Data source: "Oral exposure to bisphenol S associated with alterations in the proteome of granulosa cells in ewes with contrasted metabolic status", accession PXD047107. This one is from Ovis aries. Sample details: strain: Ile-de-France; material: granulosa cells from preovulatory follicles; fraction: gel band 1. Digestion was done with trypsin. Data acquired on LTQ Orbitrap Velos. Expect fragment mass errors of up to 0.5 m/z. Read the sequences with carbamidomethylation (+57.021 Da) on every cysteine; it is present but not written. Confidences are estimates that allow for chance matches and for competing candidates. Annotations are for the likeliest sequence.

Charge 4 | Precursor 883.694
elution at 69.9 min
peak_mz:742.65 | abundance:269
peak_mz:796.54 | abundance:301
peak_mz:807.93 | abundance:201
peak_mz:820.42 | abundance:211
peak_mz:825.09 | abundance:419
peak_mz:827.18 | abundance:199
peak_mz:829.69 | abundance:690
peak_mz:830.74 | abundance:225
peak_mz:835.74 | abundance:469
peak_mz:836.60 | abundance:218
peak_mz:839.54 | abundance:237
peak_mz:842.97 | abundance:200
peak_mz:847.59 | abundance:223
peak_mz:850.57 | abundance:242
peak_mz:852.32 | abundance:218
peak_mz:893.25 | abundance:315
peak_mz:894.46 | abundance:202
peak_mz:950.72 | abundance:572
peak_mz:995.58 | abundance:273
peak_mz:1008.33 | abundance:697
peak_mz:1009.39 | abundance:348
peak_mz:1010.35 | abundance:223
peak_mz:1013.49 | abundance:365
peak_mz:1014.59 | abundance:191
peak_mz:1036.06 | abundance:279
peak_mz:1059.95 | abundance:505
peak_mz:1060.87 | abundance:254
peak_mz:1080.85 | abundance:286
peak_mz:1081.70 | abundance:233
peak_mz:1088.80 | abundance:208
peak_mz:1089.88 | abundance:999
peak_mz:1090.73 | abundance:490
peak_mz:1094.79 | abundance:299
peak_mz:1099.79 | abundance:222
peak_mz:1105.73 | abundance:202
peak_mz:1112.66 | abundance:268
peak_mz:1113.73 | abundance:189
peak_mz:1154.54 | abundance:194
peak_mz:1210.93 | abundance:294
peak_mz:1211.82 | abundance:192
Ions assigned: {"y13++": 742.65, "y7+": 796.54, "y15++": 835.74, "y16++": 893.25, "y17++": 950.72, "b9-H2O+": 995.58, "y18++": 1008.33, "b9+": 1013.49, "b9+ M+1": 1014.59, "y28+++": 1059.95, "y19++": 1089.88, "y9+": 1099.79, "b10+": 1112.66, "b10+ M+1": 1113.73, "y21++": 1210.93}
First choice: FAHTNIESLVNKYDDDGEGITLFRPSHLTNK
Chance of being right: 90%
Modifications: none
Chemical formula: C156H239N43O51
Calculated mass: 3530.7430 Da
Cleavages seen: 11 of 30
Order not fixed by the main ion series: F1-H3, T4-L9, N11-K12, G17-E18, G19-L22, F23-R24, P25-K31